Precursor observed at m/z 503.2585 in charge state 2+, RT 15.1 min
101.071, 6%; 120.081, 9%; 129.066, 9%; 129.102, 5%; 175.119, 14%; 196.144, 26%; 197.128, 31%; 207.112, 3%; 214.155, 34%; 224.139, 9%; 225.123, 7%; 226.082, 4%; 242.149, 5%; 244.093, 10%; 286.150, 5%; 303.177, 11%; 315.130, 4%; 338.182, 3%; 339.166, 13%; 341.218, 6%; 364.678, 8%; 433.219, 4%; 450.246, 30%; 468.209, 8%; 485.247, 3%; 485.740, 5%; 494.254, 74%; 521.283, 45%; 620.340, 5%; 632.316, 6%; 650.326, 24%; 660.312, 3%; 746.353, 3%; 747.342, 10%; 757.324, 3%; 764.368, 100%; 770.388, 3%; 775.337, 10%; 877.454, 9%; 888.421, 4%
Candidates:
- QINEAFQR (0.99)
Formula: C43H68N14O14 | Calculated mass: 1004.5039 Da | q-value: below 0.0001 | Source protein: Ribonuclease G (Amuc_0541, B2UP09) | Taxon: Akkermansia muciniphila | Residues the ladder does not order: none
Labelled peaks: 101.07 = a1; 120.08 = Imm-F; 175.12 = y1; 214.16 = a2; 224.14 = b2-H2O; 225.12 = b2-NH3; 226.08 = internal NE-H2O; 242.15 = b2; 244.09 = internal NE; 286.15 = y2-NH3; 303.18 = y2; 315.13 = internal NEA; 338.18 = b3-H2O; 339.17 = b3-NH3; 433.22 = y3-NH3; 450.25 = y3; 468.21 = b4-NH3; 494.25 = precursor-H2O++; 521.28 = y4; 632.32 = y5-H2O; 650.33 = y5; 746.35 = y6-H2O; 747.34 = y6-NH3; 764.37 = y6; 877.45 = y7

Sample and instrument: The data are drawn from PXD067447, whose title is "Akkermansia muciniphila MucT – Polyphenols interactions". This sample is of Akkermansia muciniphila ATCC BAA-835 origin. The enzyme used for digestion was trypsin. The mass spectrometer used was Orbitrap Exploris 480, with HCD as the fragmentation method.